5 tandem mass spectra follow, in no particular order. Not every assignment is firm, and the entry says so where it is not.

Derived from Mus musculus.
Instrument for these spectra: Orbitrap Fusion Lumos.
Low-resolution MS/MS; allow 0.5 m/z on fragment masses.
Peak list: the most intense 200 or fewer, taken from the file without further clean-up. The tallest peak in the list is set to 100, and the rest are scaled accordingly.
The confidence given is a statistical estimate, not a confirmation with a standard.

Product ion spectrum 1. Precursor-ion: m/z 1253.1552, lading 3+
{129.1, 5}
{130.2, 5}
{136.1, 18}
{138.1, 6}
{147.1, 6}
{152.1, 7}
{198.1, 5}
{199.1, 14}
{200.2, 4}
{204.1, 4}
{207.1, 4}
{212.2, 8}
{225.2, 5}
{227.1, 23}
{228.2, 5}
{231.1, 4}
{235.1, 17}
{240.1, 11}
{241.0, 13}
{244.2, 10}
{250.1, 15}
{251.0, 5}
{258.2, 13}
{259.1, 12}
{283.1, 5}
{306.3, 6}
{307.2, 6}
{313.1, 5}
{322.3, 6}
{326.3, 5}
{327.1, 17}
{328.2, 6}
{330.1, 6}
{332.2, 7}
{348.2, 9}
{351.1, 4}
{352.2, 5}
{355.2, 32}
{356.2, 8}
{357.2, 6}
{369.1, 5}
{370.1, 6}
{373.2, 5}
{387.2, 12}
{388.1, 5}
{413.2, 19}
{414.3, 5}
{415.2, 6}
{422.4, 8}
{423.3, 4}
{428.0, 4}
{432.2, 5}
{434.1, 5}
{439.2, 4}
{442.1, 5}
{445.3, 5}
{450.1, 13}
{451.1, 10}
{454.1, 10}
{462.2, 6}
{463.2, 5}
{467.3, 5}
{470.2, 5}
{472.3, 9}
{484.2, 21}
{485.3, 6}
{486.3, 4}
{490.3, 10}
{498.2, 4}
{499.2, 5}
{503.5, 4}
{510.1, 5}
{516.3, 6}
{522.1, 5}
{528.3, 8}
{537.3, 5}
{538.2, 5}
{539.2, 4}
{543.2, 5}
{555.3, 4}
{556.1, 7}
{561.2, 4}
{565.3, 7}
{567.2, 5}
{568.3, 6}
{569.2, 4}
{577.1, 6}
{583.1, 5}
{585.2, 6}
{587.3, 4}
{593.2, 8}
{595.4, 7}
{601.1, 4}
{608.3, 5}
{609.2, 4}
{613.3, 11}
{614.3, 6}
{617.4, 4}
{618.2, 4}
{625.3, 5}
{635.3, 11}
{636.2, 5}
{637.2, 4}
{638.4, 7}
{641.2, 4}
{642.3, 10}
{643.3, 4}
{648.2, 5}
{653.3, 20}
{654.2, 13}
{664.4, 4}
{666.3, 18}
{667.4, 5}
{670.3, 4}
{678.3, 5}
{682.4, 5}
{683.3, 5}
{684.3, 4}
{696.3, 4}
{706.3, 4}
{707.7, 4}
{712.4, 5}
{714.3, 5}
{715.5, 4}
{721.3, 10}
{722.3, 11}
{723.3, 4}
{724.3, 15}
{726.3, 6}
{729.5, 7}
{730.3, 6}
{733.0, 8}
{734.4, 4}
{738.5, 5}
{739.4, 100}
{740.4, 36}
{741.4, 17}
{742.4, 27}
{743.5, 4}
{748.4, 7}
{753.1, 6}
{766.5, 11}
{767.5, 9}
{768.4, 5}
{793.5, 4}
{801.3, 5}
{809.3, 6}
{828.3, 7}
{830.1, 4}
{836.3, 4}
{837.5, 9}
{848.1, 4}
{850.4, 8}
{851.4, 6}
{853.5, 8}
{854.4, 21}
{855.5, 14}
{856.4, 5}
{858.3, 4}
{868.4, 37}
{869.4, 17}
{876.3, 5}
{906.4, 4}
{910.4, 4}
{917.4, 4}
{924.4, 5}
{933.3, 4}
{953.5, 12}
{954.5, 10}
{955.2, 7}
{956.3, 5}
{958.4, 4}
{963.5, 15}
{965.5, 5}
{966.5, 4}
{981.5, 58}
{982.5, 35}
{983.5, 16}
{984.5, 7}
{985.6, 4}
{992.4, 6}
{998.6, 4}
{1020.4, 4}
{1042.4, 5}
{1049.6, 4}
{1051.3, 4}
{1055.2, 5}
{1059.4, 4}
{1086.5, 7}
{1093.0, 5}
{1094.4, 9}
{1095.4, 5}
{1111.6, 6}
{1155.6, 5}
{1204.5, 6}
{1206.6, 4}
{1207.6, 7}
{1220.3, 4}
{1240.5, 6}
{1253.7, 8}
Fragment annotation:
136.1: imm Y
250.1: y2
413.2: y3
414.3: y3 isotope
450.1: b5
528.3: y4
537.3: b6
642.3: y5
643.3: y5 isotope
666.3: b7
667.4: b7 isotope
721.3: y6-H2O
739.4: y6
740.4: y6 isotope
850.4: b9-H2O
851.4: b9-H2O isotope
854.4: y7
855.5: y7 isotope
868.4: b9
869.4: b9 isotope
953.5: a10 or y16-NH3 2+
963.5: b10-H2O
981.5: b10
982.5: b10 isotope
983.5: y8
984.5: y8 isotope
1094.4: y9-NH3
1111.6: y9
1207.6: b12
1240.5: y10
Top candidate: GSAPHSESDIPEQEEEILGS[+79.9663]DDDEQEDPNDYCK
Confidence: firm
Could also be: none found
Modifications: phosphorylation on S20
Matched intensity: 32%

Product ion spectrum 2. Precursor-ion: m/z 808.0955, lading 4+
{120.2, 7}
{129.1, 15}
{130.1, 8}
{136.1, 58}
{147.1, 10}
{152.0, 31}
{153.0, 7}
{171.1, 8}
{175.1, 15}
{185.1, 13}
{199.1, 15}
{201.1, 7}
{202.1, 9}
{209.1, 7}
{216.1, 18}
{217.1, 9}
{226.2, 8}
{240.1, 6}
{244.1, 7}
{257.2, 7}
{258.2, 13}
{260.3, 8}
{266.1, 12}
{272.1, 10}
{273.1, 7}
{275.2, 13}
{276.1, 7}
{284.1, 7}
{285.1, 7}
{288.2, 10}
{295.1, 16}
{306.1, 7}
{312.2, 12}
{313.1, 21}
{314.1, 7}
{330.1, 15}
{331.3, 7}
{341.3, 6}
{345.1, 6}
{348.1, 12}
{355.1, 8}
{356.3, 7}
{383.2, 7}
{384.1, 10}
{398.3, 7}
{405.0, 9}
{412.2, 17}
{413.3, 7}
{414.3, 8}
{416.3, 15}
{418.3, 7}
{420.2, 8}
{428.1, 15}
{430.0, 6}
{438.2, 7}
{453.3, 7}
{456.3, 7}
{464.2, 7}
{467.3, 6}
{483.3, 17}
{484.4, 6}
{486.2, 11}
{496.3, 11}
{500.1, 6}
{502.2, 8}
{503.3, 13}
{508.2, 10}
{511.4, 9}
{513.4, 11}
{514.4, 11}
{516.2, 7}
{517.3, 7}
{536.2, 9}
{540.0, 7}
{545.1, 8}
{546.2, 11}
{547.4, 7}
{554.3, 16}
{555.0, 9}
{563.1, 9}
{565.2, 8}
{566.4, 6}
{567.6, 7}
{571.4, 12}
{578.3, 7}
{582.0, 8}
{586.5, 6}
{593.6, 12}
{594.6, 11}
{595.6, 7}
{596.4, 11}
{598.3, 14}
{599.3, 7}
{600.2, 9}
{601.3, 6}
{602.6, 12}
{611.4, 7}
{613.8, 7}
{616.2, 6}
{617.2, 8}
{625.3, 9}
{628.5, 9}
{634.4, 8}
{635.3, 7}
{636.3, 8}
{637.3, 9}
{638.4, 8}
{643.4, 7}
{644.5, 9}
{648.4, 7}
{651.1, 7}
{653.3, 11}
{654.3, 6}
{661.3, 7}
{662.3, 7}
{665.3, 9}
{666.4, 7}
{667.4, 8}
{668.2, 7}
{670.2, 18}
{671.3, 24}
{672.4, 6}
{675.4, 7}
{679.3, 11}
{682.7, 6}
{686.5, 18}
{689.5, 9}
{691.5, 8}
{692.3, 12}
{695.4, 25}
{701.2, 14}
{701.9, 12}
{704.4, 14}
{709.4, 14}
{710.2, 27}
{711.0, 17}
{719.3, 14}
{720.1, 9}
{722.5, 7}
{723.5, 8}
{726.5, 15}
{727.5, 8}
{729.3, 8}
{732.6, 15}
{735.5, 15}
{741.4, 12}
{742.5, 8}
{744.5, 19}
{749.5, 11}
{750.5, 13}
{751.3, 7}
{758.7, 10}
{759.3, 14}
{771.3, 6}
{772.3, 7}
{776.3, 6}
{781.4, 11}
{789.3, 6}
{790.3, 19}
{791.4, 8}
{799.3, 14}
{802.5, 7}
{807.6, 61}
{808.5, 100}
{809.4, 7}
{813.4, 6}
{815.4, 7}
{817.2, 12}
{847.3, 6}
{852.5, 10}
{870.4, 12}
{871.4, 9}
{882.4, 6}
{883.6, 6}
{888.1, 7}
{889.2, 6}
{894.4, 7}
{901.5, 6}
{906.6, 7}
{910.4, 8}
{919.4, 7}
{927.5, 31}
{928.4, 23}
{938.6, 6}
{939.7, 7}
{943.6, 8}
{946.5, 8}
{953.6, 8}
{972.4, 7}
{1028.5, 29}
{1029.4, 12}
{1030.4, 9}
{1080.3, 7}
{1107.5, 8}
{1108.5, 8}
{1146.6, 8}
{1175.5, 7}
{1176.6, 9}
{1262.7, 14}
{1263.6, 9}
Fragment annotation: no ion series assigned
Top candidate: no peptide assigned

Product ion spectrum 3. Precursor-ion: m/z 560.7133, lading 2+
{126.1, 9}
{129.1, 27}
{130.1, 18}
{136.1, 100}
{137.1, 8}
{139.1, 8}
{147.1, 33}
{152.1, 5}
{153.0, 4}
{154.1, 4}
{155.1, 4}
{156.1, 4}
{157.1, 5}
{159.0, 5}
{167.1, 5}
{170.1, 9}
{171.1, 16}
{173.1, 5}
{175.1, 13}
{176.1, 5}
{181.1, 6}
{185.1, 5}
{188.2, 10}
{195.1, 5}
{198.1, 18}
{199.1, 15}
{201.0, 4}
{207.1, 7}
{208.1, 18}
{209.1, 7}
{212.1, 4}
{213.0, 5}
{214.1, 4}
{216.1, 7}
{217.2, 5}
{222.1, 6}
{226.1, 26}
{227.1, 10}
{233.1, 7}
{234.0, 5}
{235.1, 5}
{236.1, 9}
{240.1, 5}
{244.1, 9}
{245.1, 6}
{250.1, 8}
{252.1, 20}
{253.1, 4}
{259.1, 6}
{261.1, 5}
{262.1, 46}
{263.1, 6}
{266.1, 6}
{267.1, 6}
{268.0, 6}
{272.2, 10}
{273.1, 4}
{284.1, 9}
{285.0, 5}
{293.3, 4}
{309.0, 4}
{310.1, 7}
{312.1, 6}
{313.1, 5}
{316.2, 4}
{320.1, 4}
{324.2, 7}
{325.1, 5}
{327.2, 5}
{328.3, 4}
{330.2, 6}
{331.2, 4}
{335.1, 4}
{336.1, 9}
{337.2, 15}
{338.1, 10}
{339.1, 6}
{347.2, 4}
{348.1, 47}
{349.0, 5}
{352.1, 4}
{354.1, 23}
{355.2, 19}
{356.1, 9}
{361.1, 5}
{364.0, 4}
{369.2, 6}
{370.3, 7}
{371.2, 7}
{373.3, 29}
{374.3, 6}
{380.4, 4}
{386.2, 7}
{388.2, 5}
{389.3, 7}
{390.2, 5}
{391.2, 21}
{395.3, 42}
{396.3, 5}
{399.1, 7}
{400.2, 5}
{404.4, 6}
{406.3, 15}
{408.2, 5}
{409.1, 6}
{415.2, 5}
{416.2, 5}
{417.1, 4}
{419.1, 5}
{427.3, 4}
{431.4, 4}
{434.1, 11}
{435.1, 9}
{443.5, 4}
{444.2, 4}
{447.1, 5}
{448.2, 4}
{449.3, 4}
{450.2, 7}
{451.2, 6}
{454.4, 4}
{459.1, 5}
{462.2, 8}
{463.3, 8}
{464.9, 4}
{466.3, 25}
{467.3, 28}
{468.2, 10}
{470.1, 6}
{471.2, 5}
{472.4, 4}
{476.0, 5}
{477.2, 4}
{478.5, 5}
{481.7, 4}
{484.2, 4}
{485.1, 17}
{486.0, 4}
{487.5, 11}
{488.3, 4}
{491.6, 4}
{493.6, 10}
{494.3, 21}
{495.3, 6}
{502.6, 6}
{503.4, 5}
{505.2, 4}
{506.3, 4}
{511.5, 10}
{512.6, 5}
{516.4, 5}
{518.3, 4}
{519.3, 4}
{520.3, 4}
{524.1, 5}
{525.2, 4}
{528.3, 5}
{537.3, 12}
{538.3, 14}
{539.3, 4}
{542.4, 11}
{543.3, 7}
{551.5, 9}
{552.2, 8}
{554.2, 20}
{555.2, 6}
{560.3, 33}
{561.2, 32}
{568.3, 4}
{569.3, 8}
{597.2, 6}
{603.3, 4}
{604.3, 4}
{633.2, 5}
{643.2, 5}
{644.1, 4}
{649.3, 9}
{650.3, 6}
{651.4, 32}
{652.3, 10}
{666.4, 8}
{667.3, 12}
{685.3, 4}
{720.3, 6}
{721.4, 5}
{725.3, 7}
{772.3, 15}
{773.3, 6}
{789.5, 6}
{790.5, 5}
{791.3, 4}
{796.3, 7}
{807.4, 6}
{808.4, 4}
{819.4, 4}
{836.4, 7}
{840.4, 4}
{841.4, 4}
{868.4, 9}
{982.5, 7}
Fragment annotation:
129.1: y1-H2O
136.1: imm Y
147.1: y1
188.2: a2
198.1: b2-H2O
216.1: b2
244.1: y2-H2O
262.1: y2
391.2: y3
470.1: b4
554.2: y4
555.2: y4 isotope
651.4: y5
652.3: y5 isotope
720.3: y6-H3PO4
807.4: y7-H3PO4
Top candidate: QSSS[+79.9663]PYEDK
Confidence: good
Could also be: QSS[+79.9663]SPYEDK [speculative]
Modifications: phosphorylation on S4
Matched intensity: 20%

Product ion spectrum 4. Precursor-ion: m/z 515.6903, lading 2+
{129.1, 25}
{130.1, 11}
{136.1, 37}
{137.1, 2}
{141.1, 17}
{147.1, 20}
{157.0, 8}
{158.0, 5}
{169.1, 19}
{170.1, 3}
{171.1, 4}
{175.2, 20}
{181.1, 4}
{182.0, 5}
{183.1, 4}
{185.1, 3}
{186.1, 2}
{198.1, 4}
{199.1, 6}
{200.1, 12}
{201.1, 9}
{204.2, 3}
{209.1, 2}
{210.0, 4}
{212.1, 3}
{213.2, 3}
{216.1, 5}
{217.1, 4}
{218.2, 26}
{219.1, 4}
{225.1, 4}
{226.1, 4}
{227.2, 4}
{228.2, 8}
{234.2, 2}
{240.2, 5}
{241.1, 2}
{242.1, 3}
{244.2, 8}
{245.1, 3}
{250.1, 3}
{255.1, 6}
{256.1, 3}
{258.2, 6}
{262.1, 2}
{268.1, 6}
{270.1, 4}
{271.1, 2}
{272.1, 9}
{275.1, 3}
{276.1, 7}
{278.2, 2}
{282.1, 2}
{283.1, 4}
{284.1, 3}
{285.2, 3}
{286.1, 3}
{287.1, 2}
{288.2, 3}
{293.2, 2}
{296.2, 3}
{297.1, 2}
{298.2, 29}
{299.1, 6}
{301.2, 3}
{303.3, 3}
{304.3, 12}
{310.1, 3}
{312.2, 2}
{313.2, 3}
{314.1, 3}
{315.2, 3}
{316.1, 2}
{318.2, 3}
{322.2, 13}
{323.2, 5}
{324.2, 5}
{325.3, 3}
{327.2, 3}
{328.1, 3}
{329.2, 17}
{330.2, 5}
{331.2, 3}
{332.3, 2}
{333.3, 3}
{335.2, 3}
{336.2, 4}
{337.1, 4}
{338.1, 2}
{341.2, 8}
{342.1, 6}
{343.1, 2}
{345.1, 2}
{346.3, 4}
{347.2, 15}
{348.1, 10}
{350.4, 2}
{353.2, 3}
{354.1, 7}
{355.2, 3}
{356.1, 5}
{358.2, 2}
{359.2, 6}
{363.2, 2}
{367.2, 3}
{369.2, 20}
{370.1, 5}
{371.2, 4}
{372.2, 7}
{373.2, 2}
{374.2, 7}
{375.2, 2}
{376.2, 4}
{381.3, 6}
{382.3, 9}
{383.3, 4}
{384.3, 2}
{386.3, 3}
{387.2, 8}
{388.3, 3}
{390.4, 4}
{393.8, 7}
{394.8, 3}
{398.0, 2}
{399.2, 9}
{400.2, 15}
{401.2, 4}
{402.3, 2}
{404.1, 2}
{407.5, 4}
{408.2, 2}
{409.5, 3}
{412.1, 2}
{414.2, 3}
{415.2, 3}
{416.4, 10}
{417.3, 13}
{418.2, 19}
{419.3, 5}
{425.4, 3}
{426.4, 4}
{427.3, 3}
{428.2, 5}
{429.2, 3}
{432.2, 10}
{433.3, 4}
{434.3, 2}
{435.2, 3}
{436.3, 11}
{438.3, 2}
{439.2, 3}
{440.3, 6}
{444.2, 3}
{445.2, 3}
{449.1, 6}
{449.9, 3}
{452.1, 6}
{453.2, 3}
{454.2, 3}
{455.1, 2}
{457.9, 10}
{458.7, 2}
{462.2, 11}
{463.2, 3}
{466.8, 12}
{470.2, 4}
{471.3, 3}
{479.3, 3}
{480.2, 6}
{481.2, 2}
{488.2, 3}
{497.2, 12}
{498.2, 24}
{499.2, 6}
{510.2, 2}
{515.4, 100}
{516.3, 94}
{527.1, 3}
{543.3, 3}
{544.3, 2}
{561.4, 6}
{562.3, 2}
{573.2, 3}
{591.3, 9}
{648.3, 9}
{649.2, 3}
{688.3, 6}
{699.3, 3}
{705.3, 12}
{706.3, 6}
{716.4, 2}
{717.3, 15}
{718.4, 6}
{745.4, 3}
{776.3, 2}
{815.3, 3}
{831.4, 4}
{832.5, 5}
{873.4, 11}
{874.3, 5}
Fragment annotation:
129.1: y1-H2O
147.1: y1
157.0: b2-H3PO4
200.1: y2-H2O
218.2: y2
228.2: b3-H3PO4
255.1: b2
298.2: a3
347.2: y3
444.2: y4-H2O
462.2: y4
463.2: y4 isotope
466.8: p-H3PO4 2+
591.3: y5
705.3: y6
706.3: y6 isotope
776.3: y7
Top candidate: SS[+79.9663]ANEDEAK
Confidence: tentative
Could also be: S[+79.9663]SANEDEAK [tentative]

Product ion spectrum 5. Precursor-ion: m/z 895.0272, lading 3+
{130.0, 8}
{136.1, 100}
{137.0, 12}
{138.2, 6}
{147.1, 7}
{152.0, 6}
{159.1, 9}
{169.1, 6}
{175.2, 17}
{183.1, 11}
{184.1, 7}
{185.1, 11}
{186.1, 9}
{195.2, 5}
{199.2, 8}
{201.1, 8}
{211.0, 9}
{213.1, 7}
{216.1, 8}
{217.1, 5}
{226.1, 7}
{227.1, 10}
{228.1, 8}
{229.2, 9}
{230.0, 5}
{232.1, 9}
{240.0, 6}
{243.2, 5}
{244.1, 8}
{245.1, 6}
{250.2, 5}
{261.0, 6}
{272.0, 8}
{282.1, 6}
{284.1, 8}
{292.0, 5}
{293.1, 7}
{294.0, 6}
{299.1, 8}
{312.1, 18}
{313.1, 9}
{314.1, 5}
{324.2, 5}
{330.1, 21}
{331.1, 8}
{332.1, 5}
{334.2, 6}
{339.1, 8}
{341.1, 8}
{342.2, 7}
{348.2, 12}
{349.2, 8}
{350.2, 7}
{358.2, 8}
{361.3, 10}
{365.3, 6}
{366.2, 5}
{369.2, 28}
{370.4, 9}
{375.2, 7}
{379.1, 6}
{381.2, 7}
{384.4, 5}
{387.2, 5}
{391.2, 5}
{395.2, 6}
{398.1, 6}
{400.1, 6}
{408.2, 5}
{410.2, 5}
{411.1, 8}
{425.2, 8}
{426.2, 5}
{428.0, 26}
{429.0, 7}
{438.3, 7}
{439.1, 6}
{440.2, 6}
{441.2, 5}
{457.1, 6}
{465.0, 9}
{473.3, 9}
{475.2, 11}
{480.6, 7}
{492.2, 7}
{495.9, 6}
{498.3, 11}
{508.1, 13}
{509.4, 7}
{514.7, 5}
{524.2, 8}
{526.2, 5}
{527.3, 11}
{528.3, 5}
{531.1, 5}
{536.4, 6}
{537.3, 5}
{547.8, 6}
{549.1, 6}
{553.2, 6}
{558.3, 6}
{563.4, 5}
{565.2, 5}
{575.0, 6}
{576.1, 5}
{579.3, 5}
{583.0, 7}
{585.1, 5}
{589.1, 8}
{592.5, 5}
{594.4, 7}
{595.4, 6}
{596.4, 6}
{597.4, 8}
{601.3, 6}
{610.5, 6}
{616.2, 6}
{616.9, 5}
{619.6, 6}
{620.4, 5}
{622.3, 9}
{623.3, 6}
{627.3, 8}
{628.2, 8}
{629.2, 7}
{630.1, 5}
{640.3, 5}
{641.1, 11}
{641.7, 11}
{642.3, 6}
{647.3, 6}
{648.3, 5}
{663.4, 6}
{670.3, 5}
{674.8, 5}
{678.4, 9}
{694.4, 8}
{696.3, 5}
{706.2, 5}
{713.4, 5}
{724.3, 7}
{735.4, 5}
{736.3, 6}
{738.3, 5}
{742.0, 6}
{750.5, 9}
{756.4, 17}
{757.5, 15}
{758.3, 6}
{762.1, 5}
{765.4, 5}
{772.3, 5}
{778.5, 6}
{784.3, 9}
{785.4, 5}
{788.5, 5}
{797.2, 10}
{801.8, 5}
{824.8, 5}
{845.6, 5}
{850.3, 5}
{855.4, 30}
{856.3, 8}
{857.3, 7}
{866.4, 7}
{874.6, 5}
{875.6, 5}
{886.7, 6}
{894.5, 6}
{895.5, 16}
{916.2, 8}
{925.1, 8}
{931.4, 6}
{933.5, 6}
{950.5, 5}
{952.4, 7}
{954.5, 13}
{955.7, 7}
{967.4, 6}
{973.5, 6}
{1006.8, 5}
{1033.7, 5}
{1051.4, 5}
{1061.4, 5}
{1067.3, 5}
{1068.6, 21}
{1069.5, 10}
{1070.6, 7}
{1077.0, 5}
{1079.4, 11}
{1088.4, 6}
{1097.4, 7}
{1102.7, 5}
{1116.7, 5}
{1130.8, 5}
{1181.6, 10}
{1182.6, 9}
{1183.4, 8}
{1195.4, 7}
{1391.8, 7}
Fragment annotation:
159.1: imm W
175.2: y1
199.2: b2-NH3
216.1: b2
361.3: y2
465.0: y11 3+
498.3: y3
627.3: y4
738.3: b7-H3PO4
756.4: y5
855.4: y6
954.5: y7
1068.6: y8
1069.5: y8 isotope
1181.6: y9
1182.6: y9 isotope
1391.8: y11
Top candidate: SQDS[+79.9663]NS[+79.9663]GPDDEPLLNVVEEHWR
Confidence: good
Could also be: none found
Modifications: phosphorylation on S4 and phosphorylation on S6
Matched intensity: 13%